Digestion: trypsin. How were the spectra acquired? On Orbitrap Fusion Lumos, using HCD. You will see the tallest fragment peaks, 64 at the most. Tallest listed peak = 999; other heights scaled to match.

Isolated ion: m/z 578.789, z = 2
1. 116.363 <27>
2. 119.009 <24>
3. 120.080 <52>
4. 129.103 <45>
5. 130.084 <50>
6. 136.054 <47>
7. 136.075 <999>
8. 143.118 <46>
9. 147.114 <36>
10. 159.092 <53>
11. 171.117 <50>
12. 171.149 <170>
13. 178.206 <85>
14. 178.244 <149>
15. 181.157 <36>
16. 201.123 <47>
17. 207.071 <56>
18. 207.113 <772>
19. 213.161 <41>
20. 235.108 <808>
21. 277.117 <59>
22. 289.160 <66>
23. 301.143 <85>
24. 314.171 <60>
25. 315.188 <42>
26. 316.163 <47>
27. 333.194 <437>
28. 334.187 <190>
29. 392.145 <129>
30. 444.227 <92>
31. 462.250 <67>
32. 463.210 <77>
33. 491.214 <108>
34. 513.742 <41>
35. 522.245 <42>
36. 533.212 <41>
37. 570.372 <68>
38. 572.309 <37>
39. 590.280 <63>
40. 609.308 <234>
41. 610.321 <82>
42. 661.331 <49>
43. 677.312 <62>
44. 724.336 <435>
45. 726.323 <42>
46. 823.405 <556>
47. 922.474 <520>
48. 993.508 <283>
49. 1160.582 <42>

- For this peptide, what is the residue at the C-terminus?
  Residue: lysine (K).

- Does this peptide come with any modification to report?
  No, there is none to report.

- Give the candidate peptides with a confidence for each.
  #1 YAVVDFEWK [confident, 99%]

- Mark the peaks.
  imm Y (136.08), b2+ (235.11), a2+ (207.11), y6+ (823.41), y7+ (922.47), y2+ (333.19), y5+ (724.34), y8+ (993.51), y4+ (609.31), int(DFE) (392.15), int(VDFE) (491.21), y3-H2O+ (444.23), int(VVD) (314.17), imm W (159.09), imm F (120.08), y1-H2O+ (129.10), y1+ (147.11)

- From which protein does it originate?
  Uncharacterized protein (I4F81_001003, A0ACC3BKF2, Pyropia yezoensis), residues 69 to 77.

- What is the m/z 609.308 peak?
  For m/z 609.308, the assignment is y4+: the last 4 residues (FEWK), charge 1+.

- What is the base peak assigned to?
  The signal at m/z 136.075 is annotated imm Y: the immonium ion of tyrosine.

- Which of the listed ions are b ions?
  b2.